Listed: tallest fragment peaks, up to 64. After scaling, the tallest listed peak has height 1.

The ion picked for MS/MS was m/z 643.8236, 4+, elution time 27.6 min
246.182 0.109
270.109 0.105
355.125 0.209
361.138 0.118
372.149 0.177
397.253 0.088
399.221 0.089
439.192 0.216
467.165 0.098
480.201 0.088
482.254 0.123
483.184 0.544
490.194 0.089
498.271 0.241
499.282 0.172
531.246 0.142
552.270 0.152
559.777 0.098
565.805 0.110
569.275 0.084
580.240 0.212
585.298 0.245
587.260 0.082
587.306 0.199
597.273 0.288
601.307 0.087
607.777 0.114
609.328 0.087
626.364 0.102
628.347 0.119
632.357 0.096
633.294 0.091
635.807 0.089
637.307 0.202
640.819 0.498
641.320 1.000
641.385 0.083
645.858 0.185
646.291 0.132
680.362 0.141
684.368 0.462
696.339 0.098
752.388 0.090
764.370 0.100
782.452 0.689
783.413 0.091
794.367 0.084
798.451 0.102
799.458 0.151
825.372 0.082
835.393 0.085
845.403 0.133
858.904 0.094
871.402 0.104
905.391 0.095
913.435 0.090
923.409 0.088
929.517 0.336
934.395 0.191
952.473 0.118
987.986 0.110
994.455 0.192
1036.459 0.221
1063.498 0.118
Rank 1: ALENGLADVDSQAASSKPANSKPSSK, probability 60%; else anything else, probability 40%
Precursor neutral mass: 2571.265 Da
Ion assignments: 565.81 (y11++) | 609.33 (y12++) | 680.36 (y14++) | 952.47 (y19++) | 987.99 (y20++) | 913.44 (b19++)

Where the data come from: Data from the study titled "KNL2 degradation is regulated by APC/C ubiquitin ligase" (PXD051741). The biological material was derived from Arabidopsis thaliana. Protease for the digest: trypsin. What were the spectra measured on? maXis.